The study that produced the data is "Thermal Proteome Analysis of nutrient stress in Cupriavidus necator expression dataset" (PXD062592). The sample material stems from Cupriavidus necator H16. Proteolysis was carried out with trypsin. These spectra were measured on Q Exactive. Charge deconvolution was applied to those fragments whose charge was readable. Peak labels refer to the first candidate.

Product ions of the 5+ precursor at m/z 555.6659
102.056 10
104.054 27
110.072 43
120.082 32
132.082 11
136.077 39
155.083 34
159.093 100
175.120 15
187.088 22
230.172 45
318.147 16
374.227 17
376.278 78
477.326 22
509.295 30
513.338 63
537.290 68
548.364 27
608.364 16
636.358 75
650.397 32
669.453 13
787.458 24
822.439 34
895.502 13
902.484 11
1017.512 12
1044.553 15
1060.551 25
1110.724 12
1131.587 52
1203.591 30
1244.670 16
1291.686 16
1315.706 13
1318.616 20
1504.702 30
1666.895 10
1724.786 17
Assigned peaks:
* 104.054 = M immonium
* 110.072 = H immonium
* 136.077 = Y immonium
* 155.083 = PG internal
* 159.093 = W immonium
* 230.172 = whole tag
* 318.147 = PGY internal
* 374.227 = b2
* 376.278 = y1
* 509.295 = a3
* 513.338 = y2
* 537.290 = b3
* 608.364 = a4
* 636.358 = b4
* 650.397 = y3
* 787.458 = y4
* 822.439 = b5
* 902.484 = y5
* 1017.512 = y6
* 1203.591 = y7
* 1318.616 = y8
* 1504.702 = y9
* 1724.786 = y11
Match: (+229.16)-SGYVWMPGYWDWDDHHHK(+229.16) (near certain, 99%)
Formula: C125[13C]8H174N30[15N]2O32S | Calculated mass: 2773.2902 Da | Precursor error: +1.1 ppm | Organism: Cupriavidus necator | Observed mass: 2773.293 Da